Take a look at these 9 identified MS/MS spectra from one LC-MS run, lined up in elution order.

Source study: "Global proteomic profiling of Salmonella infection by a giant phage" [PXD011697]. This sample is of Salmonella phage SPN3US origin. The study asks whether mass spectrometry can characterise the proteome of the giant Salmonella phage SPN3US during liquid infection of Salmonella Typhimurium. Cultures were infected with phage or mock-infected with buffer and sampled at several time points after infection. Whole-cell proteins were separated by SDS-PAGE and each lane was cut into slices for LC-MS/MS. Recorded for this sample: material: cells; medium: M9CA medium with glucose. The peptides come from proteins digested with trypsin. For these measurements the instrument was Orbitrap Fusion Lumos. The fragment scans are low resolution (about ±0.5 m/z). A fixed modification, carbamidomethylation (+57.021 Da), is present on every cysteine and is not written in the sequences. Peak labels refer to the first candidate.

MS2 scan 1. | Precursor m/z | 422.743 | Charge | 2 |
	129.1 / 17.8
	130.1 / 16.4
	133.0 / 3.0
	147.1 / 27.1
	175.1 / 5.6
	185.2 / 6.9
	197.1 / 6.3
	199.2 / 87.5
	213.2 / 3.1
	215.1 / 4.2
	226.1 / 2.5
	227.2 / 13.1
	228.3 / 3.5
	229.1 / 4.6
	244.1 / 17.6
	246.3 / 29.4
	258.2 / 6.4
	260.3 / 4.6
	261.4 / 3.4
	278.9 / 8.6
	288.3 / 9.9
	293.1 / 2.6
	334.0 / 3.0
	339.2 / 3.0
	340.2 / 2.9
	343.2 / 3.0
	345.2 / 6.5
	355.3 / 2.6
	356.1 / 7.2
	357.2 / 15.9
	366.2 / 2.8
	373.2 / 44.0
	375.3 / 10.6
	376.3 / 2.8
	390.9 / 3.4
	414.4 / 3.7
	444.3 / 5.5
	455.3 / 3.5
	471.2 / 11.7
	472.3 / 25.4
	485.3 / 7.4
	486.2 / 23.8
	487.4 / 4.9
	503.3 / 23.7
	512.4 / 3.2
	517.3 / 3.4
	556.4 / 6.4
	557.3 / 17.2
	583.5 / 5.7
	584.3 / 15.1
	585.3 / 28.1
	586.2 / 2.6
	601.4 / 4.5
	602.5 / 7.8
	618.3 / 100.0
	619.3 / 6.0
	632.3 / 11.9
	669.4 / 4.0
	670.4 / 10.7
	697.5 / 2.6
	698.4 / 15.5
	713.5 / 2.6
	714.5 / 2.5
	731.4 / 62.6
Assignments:
y1 +K 147.1
y2 +V 246.3
y3 +E 375.3
y4 +Q 503.3
y5 +D 618.3
y6 +I 731.4
b2 +II 227.2
b6 698.4
y1-H2O 129.1
y4-H2O 485.3
y5-NH3 601.4
y6-H2O 713.5
a2 199.2
a6 670.4
y3-H2O or y6-H2O 2+ 357.2
y3 iso1 376.3
y5 iso1 619.3
Peptide candidates:
#1 IIDQEVK	0.85
#2 ENEVLIK	0.10
Another sequence also explains some of the peaks.

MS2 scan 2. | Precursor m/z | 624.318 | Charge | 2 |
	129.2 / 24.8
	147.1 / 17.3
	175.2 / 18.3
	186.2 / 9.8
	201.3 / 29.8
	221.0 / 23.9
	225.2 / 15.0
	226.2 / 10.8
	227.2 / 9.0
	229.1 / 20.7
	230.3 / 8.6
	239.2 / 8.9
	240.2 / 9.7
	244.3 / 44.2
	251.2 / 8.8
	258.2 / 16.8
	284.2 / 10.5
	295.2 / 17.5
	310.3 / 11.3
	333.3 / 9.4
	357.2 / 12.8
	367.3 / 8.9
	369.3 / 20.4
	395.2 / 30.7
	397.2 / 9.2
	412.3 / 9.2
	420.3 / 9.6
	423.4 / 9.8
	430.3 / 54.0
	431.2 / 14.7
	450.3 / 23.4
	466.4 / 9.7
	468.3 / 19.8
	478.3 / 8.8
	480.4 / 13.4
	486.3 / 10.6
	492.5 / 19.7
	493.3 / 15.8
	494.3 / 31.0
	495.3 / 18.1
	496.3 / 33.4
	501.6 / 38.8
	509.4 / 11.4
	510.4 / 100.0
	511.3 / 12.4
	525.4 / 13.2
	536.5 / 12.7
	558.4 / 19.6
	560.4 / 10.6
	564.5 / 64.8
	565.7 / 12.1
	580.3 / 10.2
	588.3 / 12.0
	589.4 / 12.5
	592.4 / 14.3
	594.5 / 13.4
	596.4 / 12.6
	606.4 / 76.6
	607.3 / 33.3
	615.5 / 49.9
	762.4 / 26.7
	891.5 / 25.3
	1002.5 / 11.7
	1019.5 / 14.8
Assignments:
y1 +K 147.1
y3 +GE 333.3
y4 +P 430.3
y5 +K 558.4
y7 +FG 762.4
y8 +E 891.5
y9 +Q 1019.5
y9 2+ 510.4
b2 +VE 229.1
b3 +Q 357.2
b4 +E 486.3
y1-H2O 129.2
y2-H2O 258.2
y4-H2O 412.3
y9-NH3 1002.5
b4-H2O 468.3
a2 201.3
y4 iso1 431.2
Peptide candidates:
#1 VEQEFGKPGEK	0.99

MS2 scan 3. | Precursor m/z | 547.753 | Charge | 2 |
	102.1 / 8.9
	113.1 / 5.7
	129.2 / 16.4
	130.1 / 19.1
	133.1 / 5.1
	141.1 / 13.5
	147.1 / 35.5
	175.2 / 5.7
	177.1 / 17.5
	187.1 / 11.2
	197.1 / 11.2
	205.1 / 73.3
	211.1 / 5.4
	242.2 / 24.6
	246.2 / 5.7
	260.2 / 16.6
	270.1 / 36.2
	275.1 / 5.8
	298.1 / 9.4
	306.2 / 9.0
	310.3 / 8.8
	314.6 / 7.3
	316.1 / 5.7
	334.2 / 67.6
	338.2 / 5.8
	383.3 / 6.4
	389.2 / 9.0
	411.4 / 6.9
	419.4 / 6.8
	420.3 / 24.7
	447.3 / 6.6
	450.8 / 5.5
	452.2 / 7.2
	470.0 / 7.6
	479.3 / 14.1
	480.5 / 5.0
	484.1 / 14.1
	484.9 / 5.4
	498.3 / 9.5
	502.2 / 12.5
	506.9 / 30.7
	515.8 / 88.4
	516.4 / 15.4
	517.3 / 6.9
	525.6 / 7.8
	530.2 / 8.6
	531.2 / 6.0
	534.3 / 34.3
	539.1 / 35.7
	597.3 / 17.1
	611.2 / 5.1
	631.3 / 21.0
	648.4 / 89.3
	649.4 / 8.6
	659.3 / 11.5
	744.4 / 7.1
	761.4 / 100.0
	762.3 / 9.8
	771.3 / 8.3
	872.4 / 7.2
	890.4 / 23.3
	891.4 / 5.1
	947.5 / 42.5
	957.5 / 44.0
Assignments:
y1 +K 147.1
y2 +L 260.2
y3 +C 420.3
y4 +N 534.3
y5 +N 648.4
y6 +I 761.4
y7 +E 890.4
y8 +G 947.5
b2 +M[Oxidation]G 205.1
b3 +E 334.2
b4 +I 447.3
y1-NH3 130.1
y2-H2O 242.2
y5-NH3 631.3
y6-NH3 744.4
y7-H2O 872.4
b2-H2O 187.1
b3-H2O 316.1
a2 177.1
a3 306.2
precursor-H2O 2+ 539.1
y5 iso1 649.4
y6 iso1 762.3
y7 iso1 891.4
Peptide candidates:
#1 M[Oxidation]GEINNCLK	0.99

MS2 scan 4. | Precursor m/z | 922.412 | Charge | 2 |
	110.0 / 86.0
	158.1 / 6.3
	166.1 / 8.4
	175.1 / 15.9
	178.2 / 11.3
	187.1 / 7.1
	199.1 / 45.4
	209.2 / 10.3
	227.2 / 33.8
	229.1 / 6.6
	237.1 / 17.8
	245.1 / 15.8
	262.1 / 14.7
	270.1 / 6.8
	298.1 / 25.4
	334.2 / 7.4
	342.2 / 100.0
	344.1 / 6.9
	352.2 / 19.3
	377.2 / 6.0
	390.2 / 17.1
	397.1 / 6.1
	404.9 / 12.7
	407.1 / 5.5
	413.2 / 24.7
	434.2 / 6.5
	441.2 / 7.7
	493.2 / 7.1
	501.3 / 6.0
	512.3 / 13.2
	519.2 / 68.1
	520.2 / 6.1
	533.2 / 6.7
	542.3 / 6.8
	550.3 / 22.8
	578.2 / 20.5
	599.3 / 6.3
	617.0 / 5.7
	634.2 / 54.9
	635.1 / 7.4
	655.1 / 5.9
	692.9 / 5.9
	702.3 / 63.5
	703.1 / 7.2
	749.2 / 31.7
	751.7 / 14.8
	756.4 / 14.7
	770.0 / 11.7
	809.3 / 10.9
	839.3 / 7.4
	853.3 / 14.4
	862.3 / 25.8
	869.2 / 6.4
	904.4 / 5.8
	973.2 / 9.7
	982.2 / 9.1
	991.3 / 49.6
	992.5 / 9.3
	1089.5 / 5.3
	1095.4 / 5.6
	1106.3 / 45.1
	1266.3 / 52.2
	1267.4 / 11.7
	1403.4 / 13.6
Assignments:
y1 +R 175.1
y2 +S 262.1
y3 +Q 390.2
y4 +E 519.2
y5 +D 634.2
y6 +D 749.2
y7 +I 862.3
y8 +E 991.3
y9 +D 1106.3
y10 +C 1266.3
y11 +H 1403.4
y11 2+ 702.3
y12 2+ +V 751.7
y13 2+ +D 809.3
b2 +LI 227.2
b3 +D 342.2
b4 +V 441.2
b5 +H 578.2
b7 +CD 853.3
b8 +E 982.2
b9 +I 1095.4
y1-NH3 158.1
y2-NH3 245.1
y4-H2O 501.3
y5-NH3 617.0
y8-H2O 973.2
y9-NH3 1089.5
b2-H2O 209.2
a2 199.1
a4 413.2
a5 550.3
imm(H) 110.0
y4 iso1 520.2
y5 iso1 635.1
y10 iso1 1267.4
Peptide candidates:
#1 LIDVHCDEIDDEQSR	0.99

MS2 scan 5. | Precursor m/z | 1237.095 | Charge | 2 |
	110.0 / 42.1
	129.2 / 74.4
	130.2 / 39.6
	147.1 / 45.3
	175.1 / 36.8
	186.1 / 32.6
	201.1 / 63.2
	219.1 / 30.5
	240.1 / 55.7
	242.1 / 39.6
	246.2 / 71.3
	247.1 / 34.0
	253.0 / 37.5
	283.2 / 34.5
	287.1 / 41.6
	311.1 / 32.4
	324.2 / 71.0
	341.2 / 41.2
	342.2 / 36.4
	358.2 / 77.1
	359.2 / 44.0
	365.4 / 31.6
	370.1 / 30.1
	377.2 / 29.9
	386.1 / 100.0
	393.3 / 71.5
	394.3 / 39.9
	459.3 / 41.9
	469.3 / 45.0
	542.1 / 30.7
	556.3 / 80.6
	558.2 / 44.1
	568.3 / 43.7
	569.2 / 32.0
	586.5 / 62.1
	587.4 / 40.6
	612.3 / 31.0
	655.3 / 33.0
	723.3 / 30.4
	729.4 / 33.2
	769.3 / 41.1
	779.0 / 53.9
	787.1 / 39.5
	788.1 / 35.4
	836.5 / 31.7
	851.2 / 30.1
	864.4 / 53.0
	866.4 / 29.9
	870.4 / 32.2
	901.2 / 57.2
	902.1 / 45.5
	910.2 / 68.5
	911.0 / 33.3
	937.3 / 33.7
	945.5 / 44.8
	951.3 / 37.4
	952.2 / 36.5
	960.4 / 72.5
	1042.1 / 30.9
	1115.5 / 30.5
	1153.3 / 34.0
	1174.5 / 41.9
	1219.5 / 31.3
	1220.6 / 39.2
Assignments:
y1 +K 147.1
y2 +V 246.2
y3 +F 393.3
y4 +Y 556.3
y5 +V 655.3
y6 +N 769.3
b2 +KG 186.1
b3 +T 287.1
b4 +V 386.1
b6 +TV 586.5
b8 +YD 864.4
b9 +S 951.3
y1-H2O 129.2
b5-H2O 469.3
imm(H) 110.0
Peptide candidates:
#1 KGTVTVYDSQGNAHDMNVYFVK	0.99

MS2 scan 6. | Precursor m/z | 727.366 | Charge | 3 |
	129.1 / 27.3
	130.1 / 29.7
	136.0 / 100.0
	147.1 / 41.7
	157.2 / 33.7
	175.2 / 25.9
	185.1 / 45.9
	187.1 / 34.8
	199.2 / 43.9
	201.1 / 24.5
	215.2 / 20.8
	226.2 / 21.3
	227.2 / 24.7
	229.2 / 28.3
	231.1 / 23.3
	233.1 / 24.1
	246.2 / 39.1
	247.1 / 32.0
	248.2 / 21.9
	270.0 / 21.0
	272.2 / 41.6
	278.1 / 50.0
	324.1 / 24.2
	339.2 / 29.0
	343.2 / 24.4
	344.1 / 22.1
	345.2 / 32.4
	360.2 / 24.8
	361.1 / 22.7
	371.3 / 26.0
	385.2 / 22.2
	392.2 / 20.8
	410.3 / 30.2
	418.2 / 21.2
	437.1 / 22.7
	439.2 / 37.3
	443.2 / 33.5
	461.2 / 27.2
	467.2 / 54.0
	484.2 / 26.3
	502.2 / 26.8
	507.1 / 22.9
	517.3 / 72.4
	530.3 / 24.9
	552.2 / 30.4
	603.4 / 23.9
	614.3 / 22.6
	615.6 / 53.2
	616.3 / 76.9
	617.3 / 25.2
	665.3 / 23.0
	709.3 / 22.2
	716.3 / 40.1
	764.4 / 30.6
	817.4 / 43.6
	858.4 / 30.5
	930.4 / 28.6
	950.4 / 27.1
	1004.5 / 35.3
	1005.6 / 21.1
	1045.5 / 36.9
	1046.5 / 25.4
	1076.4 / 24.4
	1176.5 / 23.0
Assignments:
y1 +K 147.1
y2 +V 246.2
y3 +V 345.2
y5 +GD 517.3
y6 +V 616.3
y8 +EI 858.4
y12 2+ 615.6
y14 2+ +GE 709.3
b3 +LDY 392.2
b4 +C 552.2
b5 +L 665.3
b6 +V 764.4
b8 +GE 950.4
y1-H2O 129.1
y1-NH3 130.1
a2 201.1
b2 or y2-NH3 229.2
imm(Y) 136.0
y6 iso1 617.3
Peptide candidates:
#1 LDYCLVGEPSSTEIVGDVVK	0.99

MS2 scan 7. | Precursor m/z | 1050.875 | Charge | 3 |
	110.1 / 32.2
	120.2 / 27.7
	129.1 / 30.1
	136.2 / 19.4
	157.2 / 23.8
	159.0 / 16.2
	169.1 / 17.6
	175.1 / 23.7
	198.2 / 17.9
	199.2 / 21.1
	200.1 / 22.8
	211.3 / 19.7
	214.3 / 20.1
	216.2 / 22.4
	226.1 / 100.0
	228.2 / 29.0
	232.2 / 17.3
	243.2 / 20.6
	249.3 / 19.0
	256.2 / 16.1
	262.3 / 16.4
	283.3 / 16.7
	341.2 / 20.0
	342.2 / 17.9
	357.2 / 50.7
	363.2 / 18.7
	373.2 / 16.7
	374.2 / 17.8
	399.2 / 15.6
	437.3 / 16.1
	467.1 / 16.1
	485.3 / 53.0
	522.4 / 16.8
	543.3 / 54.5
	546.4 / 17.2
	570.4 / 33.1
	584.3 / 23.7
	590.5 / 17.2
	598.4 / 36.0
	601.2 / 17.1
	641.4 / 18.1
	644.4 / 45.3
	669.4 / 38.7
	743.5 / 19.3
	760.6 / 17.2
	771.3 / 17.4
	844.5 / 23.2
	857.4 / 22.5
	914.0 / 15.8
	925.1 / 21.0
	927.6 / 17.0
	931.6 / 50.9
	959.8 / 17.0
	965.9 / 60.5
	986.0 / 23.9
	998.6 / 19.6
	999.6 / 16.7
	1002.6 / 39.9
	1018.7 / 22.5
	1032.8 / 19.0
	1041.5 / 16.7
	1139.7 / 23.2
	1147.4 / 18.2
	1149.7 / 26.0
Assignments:
y1 +R 175.1
y2 +S 262.3
y5 +PAL 543.3
y6 +T 644.4
y7 +V 743.5
y8 +T 844.5
y9 +S 931.6
y10 +A 1002.6
y11 +H 1139.7
y11 2+ 570.4
y16 2+ 857.4
y17 2+ +L 914.0
y19 2+ +GS 986.0
y22 2+ +AQQ 1149.7
y27 3+ 965.9
b2 +GV 157.2
b3 +V 256.2
a2 129.1
a3 228.2
imm(H) 110.1
imm(W) 159.0
Peptide candidates:
#1 GVVPQMQLAQQGSLTAWSEHASTVTPALSR	0.99

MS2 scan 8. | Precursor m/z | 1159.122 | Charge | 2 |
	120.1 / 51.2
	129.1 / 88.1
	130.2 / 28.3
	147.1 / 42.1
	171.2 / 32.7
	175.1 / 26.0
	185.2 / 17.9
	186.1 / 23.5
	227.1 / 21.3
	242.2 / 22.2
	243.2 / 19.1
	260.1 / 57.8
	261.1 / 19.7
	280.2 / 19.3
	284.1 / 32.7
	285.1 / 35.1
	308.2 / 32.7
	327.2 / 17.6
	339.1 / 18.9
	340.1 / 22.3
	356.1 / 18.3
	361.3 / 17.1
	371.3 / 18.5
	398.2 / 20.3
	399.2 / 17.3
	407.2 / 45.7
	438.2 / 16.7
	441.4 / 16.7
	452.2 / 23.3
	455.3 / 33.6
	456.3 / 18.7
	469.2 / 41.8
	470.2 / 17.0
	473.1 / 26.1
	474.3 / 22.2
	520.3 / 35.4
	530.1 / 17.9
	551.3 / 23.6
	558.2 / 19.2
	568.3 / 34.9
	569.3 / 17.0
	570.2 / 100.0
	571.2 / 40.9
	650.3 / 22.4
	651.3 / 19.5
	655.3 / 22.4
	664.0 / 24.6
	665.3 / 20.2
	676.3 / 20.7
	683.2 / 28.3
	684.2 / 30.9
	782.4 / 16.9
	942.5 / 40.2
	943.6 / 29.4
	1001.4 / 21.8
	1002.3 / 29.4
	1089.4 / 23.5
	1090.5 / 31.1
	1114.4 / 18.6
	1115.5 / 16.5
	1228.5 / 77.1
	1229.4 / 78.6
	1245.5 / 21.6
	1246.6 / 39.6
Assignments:
y1 +K 147.1
y2 +L 260.1
y3 +F 407.2
y4 +L 520.3
y6 +FD 782.4
y9 +PPI 1089.4
b3 +RLG 327.2
b6 +VEE 684.2
b9 +GME 1001.4
b10 +L 1114.4
b11 +N 1228.5
a4 398.2
a1 or y1-H2O 129.1
a2 or y2-H2O 242.2
imm(F) 120.1
b10 iso1 1115.5
Peptide candidates:
#1 RLGVEEGMELNPPIFDLFLK	0.99

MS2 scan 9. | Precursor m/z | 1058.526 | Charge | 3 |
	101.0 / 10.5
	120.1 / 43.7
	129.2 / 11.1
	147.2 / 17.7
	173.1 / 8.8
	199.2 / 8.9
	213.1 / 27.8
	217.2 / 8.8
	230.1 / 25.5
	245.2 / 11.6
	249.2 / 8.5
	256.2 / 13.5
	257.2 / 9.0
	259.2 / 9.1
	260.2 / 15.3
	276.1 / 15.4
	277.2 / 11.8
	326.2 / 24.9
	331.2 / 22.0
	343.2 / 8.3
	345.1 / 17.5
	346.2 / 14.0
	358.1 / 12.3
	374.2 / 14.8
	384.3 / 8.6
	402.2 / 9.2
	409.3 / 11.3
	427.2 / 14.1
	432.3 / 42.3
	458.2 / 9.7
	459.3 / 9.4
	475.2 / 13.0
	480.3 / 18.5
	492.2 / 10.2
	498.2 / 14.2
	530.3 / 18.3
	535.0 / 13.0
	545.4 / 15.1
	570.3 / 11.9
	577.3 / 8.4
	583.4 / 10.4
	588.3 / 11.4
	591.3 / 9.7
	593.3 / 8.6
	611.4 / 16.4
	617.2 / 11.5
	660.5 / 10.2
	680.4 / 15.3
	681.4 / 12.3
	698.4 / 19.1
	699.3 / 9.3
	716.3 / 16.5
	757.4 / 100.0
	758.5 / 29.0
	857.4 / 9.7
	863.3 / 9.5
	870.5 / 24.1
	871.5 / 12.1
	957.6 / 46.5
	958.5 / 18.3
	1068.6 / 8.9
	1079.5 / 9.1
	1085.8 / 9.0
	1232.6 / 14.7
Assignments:
y1 +K 147.2
y2 +L 260.2
y3 +A 331.2
y4 +T 432.3
y5 +I 545.4
y6 +D 660.5
y7 +P 757.4
y8 +L 870.5
y9 +S 957.6
y11 +FQ 1232.6
b2 +AT 173.1
b4 +TQ 402.2
b5 +Q 530.3
b6 +S 617.2
b7 +V 716.3
b8 +F 863.3
b10 +DT 1079.5
y10-NH3 1068.6
b7-H2O 698.4
a4 374.2
imm(F) 120.1
b7-H2O iso1 699.3
y7 iso1 758.5
y8 iso1 871.5
y9 iso1 958.5
Peptide candidates:
#1 ATTQQSVFDTQITDEEFFQSLPDITALK	0.99